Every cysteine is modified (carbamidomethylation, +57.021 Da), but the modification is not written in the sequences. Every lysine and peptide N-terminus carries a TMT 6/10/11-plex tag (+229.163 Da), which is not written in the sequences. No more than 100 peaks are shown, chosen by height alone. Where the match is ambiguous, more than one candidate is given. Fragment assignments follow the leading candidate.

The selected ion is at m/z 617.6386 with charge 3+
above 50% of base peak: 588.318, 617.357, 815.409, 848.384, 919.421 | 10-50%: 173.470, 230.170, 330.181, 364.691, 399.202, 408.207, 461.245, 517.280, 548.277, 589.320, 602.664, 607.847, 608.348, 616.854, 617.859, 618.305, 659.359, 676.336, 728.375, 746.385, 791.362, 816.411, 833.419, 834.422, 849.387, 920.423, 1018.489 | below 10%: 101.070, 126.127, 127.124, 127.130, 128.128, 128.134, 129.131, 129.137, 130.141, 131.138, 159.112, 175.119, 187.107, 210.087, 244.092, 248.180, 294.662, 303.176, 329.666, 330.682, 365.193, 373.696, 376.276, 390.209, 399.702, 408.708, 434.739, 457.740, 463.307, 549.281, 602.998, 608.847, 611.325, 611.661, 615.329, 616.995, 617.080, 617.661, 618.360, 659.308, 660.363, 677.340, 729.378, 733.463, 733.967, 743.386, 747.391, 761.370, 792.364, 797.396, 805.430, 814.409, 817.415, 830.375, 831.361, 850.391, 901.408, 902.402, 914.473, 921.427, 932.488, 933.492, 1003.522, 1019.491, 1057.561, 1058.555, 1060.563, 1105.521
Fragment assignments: 175.119 [y1 +R], 303.176 [y3 +GA], 390.209 [y4 +S], 461.245 [y5 +A], 548.277 [y6 +S], 676.336 [y7 +Q], 791.362 [y8 +D], 848.384 [y9 +G], 919.421 [y10 +A], 1018.489 [y11 +V], 1105.521 [y12 +S], 517.280 [b3 +ASE], 588.318 [b4 +A], 659.359 [b5 +A], 746.385 [b6 +S], 833.419 [b7 +S], 932.488 [b8 +V], 1003.522 [b9 +A], 659.308 [y7-NH3], 329.666 [y7-H2O++], 830.375 [y9-H2O], 831.361 [y9-NH3], 901.408 [y10-H2O], 728.375 [b6-H2O], 815.409 [b7-H2O], 914.473 [b8-H2O], 159.112 [int. SV-CO], 187.107 [int. SV], 244.092 [int. DQ], 101.070 [immonium Q], 230.170 [cleaved tag], 126.127 [reporter], 127.124 [reporter], 127.130 [reporter], 128.128 [reporter], 128.134 [reporter], 129.131 [reporter], 129.137 [reporter], 130.141 [reporter], 131.138 [reporter], 549.281 [y6 iso1], 589.320 [b4 iso1], 660.363 [b5 iso1], 677.340 [y7 iso1], 729.378 [b6-H2O iso1], 747.391 [b6 iso1], 792.364 [y8 iso1], 816.411 [b7-H2O iso1], 817.415 [b7-H2O iso2], 834.422 [b7 iso1], 849.387 [y9 iso1], 850.391 [y9 iso2], 920.423 [y10 iso1], 921.427 [y10 iso2], 933.492 [b8 iso1], 1019.491 [y11 iso1]
Top candidate: ASEAASSVAGDQSASGAR, firm
Modifications: only the fixed ones
Formula: C70[13C]4H124N23[15N]O31
Error: -1.6 ppm
From protein: General negative regulator of transcription subunit 4 (CTHT_0043390, G0S8U0)
Observed mass: 1849.894 Da
Stretches of unproven order: A1-E3, G16-A17

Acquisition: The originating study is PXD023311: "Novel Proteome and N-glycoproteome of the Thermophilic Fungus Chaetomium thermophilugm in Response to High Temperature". This one is from Thermochaetoides thermophila. Recorded for this sample: strain: CGMCC 3.17990; material: mycelium; medium: CCM medium; time: 3 days growth; temperature: 30, 50 and 55 °C mixed in one TMT set; fraction: 5. Proteins were digested with trypsin. The peptide ions were fragmented by HCD; the mass spectrometer was Q Exactive Plus.